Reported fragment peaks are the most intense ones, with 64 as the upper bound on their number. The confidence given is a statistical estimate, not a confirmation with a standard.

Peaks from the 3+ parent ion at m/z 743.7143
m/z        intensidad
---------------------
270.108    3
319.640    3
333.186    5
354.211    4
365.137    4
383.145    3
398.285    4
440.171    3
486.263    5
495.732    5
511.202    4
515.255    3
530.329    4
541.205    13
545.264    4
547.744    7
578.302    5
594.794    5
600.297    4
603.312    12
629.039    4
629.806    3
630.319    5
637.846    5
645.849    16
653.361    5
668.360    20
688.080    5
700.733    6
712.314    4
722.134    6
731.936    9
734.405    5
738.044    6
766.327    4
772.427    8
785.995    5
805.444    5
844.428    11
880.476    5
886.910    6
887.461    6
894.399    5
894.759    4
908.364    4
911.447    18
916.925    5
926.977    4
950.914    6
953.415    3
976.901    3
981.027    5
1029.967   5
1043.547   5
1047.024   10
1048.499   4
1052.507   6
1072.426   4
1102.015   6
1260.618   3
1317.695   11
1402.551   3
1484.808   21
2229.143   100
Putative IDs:
- HMNSAPQKPTLLSQATFTEK [90%]
Modifications: none
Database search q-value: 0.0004
Taxon: Mus musculus
Interpreted peaks: 319.640 = b6²⁺; 354.211 = internal-PQK; 365.137 = b3-H2O; 383.145 = b3; 594.794 = b11-NH3²⁺; 603.312 = b11²⁺; 668.360 = y12²⁺; 738.044 = precursor-NH3³⁺; 766.327 = b7; 844.428 = b16-H2O²⁺; 880.476 = y16²⁺; 911.447 = y8; 926.977 = b17²⁺; 981.027 = y18²⁺; 1317.695 = y12-H2O; 2229.143 = precursor

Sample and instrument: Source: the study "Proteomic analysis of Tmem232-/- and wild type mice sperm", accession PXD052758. The sample was obtained from Mus musculus. Cleavage enzyme: trypsin. Data acquired on timsTOF Pro. Peaks come from MaxQuant's processed lists, in which most multiply charged fragments are given as 1+.